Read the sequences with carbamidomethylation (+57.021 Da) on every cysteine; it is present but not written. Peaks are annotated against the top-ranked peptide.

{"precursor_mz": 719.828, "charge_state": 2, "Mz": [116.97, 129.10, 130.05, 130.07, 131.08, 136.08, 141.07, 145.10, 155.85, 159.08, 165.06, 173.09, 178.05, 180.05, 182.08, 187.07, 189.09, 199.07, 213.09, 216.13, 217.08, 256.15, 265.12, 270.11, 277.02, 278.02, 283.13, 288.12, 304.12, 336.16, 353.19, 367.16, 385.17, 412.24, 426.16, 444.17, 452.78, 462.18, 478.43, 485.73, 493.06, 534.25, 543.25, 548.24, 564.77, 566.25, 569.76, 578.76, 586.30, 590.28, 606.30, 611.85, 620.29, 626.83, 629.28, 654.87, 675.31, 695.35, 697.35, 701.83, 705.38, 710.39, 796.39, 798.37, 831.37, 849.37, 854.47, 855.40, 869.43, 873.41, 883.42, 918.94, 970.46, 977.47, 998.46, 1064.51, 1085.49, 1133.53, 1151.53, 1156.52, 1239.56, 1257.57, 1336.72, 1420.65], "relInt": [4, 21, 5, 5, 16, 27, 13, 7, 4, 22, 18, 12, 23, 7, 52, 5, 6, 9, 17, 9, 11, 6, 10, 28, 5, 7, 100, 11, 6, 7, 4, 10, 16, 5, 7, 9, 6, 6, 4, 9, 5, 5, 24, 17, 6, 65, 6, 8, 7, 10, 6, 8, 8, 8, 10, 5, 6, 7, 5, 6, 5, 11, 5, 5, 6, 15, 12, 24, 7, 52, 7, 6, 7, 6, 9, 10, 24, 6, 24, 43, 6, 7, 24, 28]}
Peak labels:
* 182.08 = y1
* 283.13 = y2
* 566.25 = y5
* 849.37 = y7
* 977.47 = y8
* 1064.51 = y9
* 1151.53 = y10
* 159.08 = b2
* 288.12 = b3
* 462.18 = b5
* 590.28 = b6
* 873.41 = b8
* 970.46 = b9
* 485.73 = b9++
* 1085.49 = b10
* 543.25 = b10++
* 1156.52 = b11
* 578.76 = b11++
* 1257.57 = b12
* 629.28 = b12++
* 265.12 = y2-H2O
* 336.16 = y3-H2O
* 548.24 = y5-H2O
* 831.37 = y7-H2O
* 1133.53 = y10-H2O
* 675.31 = y12-H2O++
* 141.07 = b2-H2O
* 270.11 = b3-H2O
* 444.17 = b5-H2O
* 855.40 = b8-H2O
* 534.25 = b10-H2O++
* 569.76 = b11-H2O++
* 1239.56 = b12-H2O
* 620.29 = b12-H2O++
* 131.08 = a2
* 145.10 = internal AT-CO
* 173.09 = internal AT
* 189.09 = internal SE-CO
* 199.07 = internal SE-H2O
* 213.09 = internal PD
* 216.13 = internal SK
* 217.08 = internal SE
* 385.17 = internal PDAT
* 412.24 = internal KPW
* 136.08 = imm(Y)
Rank 1: ASESSKPWPDATY
How sure: confident
Not ruled out: none close
Modifications: none
Explained intensity: 71%
Protein: Thyroid hormone receptor-associated protein 3 (THRAP3, Q9Y2W1)
Residues: 216-228
Protein's organism: Homo sapiens
Termini: one end was not made by the enzyme
Order not shown by the fragments: A1-S2, P7-W8

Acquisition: The sample was obtained from Homo sapiens. The protein sample was treated with trypsin for digestion. Recorded on LTQ Orbitrap Elite. Where isotope peaks gave a fragment's charge, it was converted to its singly charged m/z.